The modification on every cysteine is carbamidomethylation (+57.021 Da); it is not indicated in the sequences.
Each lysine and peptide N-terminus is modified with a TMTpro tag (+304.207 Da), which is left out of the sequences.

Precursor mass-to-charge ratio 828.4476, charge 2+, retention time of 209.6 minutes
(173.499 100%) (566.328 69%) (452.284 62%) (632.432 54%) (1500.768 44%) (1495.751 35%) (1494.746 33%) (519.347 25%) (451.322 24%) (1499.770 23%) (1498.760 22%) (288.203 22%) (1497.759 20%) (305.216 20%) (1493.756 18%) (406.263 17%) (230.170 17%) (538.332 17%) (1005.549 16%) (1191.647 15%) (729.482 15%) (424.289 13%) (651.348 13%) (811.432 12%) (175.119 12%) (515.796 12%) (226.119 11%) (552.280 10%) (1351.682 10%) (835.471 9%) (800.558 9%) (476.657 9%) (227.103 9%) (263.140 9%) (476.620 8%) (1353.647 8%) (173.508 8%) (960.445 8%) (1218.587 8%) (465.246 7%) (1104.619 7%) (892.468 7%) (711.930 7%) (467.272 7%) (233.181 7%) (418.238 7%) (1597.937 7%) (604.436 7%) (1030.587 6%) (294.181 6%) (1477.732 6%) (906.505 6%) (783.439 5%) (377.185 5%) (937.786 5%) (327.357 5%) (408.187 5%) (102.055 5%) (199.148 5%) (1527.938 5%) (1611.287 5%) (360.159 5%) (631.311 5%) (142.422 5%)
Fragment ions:
whole tag	305.216
y10	1005.549
y12	1191.647
b3	651.348
y1	175.119
b2	552.280
b5	835.471
b1	465.246
y11	1104.619
y9	892.468
b6	906.505
Plausible peptides:
1. CSVLAAANSVFGR	strong
Molecular formula: C65[13C]7H119N19[15N]2O21S | Share of listed intensity explained: 12% | Source protein: DNA replication licensing factor MCM5 (Mcm5, P49718) | Species: Mus musculus

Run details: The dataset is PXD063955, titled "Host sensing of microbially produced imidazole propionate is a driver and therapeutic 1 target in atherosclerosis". In terms of species, the sample is from Mus musculus. Enzyme used for proteolysis: trypsin. MS instrument: Orbitrap Fusion | fragmentation: HCD.